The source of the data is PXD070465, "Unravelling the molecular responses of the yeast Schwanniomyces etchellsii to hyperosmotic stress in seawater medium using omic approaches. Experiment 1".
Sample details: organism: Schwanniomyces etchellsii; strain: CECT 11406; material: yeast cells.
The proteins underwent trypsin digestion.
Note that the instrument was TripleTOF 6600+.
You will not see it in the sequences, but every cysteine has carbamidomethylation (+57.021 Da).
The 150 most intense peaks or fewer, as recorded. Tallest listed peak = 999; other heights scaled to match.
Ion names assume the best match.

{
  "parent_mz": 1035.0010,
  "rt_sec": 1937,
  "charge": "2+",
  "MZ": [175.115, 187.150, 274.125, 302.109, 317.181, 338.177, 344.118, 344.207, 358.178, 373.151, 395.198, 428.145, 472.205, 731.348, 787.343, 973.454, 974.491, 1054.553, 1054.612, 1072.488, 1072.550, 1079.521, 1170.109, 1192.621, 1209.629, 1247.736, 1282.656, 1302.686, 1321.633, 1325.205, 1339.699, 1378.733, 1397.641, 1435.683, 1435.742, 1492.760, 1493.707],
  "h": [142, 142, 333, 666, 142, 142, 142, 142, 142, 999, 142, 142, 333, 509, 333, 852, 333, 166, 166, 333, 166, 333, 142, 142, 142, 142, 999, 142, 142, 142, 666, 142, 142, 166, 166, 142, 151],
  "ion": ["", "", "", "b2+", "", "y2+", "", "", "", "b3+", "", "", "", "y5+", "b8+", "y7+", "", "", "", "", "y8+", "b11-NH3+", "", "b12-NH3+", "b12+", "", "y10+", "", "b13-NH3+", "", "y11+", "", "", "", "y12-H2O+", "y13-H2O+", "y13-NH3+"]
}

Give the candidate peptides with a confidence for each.
DWAVSGNGPLVLEYETYR 0.99

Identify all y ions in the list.
y2, y5, y7, y8, y10 and y11.

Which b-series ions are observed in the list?
b2, b3, b8 and b12.

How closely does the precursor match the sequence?
Theory gives m/z 1035.0024; the error is then -1.3 ppm.

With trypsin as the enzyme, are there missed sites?
The peptide contains none.